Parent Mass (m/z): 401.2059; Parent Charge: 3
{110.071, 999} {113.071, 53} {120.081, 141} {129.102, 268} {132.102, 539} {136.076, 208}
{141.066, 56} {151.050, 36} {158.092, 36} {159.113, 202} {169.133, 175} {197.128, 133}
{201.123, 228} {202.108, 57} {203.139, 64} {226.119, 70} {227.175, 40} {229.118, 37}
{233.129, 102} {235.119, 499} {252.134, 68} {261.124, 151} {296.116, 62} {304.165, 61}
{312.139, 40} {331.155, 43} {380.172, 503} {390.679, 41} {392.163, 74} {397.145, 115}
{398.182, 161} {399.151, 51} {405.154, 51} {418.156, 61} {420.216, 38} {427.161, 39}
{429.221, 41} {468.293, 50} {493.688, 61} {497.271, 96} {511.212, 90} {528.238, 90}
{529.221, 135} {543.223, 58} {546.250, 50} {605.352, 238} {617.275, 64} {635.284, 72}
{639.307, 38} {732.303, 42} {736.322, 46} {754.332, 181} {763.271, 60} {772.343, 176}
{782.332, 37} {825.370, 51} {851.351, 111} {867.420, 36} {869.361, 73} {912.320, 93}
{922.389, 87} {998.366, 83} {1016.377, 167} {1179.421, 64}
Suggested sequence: HPYMKDLNAL
Confidence: near certain, 99%
PTMs: none
Theoretical neutral mass: 1200.5961 Da
Error: -0.2 ppm
Bonds covered: 6 of 9
Neutral mass: 1200.596 Da
Residues whose order the peaks leave open: H1-P2, K5-D6, L7-N8
Fragment annotation: 110.07 is immonium H, 132.10 is y1+, 380.17 is b3-H2O+, 235.12 is b2+, 201.12 is internal-DL-CO, 136.08 is immonium Y, 754.33 is b6-H2O+, 772.34 is b6+, 398.18 is b3+, 261.12 is internal-PY, 529.22 is b4+, 233.13 is internal-PY-CO, 511.21 is b4-H2O+, 392.16 is internal-PYM, 635.28 is internal-PYMKD, 203.14 is y2+, 639.31 is b5-H2O+, 229.12 is internal-DL, 867.42 is b7-H2O+

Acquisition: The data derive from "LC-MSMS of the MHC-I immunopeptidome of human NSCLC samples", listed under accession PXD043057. Material from Homo sapiens was analysed. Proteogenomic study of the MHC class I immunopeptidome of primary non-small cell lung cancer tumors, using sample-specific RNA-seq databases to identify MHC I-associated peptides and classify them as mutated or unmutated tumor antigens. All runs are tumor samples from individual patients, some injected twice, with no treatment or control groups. Sample details: material: lung tumor tissue; clinical group: non-small cell lung carcinoma; extract: MHC class I immunoprecipitation (W6/32), eluted peptides. These peptides were analyzed without prior protease digestion. The instrument was orbitrap.